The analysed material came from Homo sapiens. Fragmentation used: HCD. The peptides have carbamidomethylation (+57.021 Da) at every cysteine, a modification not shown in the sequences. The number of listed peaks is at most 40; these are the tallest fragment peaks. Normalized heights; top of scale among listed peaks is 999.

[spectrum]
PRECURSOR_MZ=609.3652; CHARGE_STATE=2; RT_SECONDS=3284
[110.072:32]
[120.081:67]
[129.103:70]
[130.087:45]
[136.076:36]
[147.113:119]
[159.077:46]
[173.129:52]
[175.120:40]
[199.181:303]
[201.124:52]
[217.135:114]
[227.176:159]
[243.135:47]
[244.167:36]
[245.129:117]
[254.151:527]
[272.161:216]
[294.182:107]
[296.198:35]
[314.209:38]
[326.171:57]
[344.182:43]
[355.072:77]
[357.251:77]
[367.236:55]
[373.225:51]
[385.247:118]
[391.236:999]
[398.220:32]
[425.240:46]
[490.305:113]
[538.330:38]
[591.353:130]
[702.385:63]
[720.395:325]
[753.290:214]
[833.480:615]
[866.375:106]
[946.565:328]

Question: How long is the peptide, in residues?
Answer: Number of residues: 11.

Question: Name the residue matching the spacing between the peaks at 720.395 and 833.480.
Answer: The gap equals 113.085 and corresponds to leucine or isoleucine (L/I), which has a residue mass of 113.084.

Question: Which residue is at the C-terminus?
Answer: K = lysine.

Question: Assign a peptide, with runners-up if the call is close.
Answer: ASIILETVPFK - 0.99

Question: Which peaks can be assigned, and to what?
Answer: 120.081 is imm. F, 129.103 is y1-H2O, 130.087 is y1-NH3, 147.113 is y1, 159.077 is b2, 173.129 is internal SI-CO, 199.181 is internal II-CO, 201.124 is internal SI, 217.135 is internal PF-CO, 227.176 is internal II, 243.135 is internal LE, 244.167 is a3, 245.129 is internal PF, 254.151 is b3-H2O, 272.161 is b3, 294.182 is y2, 296.198 is internal SII-H2O, 314.209 is internal SII, 326.171 is internal LET-H2O, 344.182 is internal LET, 357.251 is a4, 367.236 is b4-H2O, 373.225 is y3-H2O, 385.247 is b4, 391.236 is y3, 490.305 is y4, 591.353 is y5, 702.385 is y6-H2O, 720.395 is y6, 833.480 is y7, 946.565 is y8